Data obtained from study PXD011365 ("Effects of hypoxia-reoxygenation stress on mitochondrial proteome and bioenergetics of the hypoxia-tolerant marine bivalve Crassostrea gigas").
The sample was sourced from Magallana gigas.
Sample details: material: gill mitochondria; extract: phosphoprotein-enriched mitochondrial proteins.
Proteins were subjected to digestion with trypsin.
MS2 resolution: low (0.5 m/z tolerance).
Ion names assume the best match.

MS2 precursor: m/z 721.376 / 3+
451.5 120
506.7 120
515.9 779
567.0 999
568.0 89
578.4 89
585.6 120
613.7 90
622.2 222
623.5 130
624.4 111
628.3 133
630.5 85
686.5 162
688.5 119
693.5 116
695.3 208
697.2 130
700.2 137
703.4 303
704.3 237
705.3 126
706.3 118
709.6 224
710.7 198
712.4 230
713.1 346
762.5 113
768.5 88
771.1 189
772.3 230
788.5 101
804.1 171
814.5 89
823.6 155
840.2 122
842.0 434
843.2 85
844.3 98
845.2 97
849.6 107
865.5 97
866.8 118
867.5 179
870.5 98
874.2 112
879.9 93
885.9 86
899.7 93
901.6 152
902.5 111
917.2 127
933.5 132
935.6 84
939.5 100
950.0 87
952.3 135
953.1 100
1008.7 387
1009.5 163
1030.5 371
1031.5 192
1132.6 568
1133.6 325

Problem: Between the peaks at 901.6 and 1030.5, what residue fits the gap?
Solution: Observed 128.9, residue mass 129.0, matched to glutamate (E).

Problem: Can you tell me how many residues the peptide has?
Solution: It contains 18 residues.

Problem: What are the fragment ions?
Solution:
| m/z | ion |
|---|---|
| 849.6 | y7 |
| 1132.6 | y10 +PDA |
| 567.0 | y10 2+ |
| 939.5 | y16 2+ |
| 628.3 | b5 |
| 788.5 | b6 +C(cam) |
| 901.6 | b7 +I |
| 451.5 | b7 2+ |
| 1030.5 | b8 +E |
| 515.9 | b8 2+ |
| 771.1 | b13 2+ |
| 952.3 | b16 2+ +YQA |
| 1008.7 | b17 2+ +I |
| 902.5 | b7 M+1 |
| 1031.5 | b8 M+1 |
| 1133.6 | y10 M+1 |

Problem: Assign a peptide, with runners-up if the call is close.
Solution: QRPFVC(cam)IEPDANLYQAIK
Reliability: 98%